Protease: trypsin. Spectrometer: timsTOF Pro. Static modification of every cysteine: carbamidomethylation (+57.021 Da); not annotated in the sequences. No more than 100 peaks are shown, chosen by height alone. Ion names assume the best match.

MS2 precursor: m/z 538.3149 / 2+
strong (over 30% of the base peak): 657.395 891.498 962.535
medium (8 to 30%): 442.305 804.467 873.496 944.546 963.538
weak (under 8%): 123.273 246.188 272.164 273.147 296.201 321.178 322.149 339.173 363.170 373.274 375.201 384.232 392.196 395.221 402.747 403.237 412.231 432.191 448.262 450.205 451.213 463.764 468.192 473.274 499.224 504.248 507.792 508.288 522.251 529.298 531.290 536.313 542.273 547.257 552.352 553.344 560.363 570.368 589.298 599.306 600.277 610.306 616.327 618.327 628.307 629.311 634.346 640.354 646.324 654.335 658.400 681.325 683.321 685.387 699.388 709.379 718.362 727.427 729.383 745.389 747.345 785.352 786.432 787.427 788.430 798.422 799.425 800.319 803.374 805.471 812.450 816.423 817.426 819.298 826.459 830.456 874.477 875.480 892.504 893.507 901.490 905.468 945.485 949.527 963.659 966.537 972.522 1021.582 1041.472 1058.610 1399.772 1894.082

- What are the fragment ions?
  y4+ at 442.305, y5+ +Q at 570.368, y6+ +S at 657.395, y7+ +F at 804.467, y8+ +S at 891.498, y9+ +A at 962.535, b3+ +IAS at 272.164, b8+ at 830.456, y5-NH3+ at 553.344, y7-NH3+ at 787.427, y8-H2O+ at 873.496, y8-NH3+ at 874.477, int. PVV at 296.201, int. FSQ at 363.170, y6+ isotope at 658.400, y7-NH3+ isotope at 788.430, y7+ isotope at 805.471, y8-NH3+ isotope at 875.480, y8+ isotope at 892.504, y8+ 2nd isotope at 893.507, y9+ isotope at 963.538

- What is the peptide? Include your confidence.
  IASFSQPVVK, 0.99

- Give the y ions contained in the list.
  y4, y5, y6, y7, y8 and y9.

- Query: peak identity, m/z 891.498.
  m/z 891.498 is y8+: the last 8 residues (SFSQPVVK), charge 1+.